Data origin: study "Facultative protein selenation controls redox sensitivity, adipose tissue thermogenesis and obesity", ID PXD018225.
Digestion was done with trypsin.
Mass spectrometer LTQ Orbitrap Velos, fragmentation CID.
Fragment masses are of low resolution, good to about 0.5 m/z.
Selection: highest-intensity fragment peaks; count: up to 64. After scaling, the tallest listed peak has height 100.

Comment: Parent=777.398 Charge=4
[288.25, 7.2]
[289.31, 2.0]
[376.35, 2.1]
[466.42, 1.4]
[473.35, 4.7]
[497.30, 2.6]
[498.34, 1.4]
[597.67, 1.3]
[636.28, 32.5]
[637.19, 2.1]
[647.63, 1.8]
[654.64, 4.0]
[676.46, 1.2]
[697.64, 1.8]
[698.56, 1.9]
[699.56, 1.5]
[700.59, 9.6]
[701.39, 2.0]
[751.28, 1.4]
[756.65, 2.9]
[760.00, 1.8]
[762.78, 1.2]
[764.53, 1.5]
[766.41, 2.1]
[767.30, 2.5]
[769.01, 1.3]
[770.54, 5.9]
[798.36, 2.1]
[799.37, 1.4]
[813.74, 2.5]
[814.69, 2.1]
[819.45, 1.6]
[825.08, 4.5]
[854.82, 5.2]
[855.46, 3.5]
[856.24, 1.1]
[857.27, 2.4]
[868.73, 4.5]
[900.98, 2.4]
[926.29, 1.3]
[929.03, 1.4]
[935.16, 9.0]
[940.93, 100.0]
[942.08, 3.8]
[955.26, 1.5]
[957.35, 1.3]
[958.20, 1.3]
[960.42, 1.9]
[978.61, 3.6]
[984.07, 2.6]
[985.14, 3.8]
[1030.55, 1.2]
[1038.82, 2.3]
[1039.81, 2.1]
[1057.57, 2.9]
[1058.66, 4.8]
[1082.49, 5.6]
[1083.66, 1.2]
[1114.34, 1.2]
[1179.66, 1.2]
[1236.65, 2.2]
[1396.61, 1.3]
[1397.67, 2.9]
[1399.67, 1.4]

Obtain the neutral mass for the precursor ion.
3105.563 Da, i.e. (m/z − 1.00728) × 4.

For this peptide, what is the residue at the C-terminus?
Arginine, R.

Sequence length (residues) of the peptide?
The peptide is 22 residues long.

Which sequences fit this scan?
(tmt)-YRSPPTVYNSPTDK(tmt)EDYMTDLR
Confidence: secure

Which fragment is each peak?
288.25 is y2+, 636.28 is b3+, 637.19 is b3+ isotope, 654.64 is b9++, 700.59 is y9++, 798.36 is y6+, 857.27 is y12++, 940.93 is b20+++

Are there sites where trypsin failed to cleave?
Yes: after R2 and K14 (2 in all).

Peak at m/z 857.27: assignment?
m/z 857.27 is y12++: the last 12 residues (PTDKEDYMTDLR), charge 2+.

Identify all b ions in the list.
b3, b9 and b20.

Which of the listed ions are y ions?
y2, y6, y9 and y12.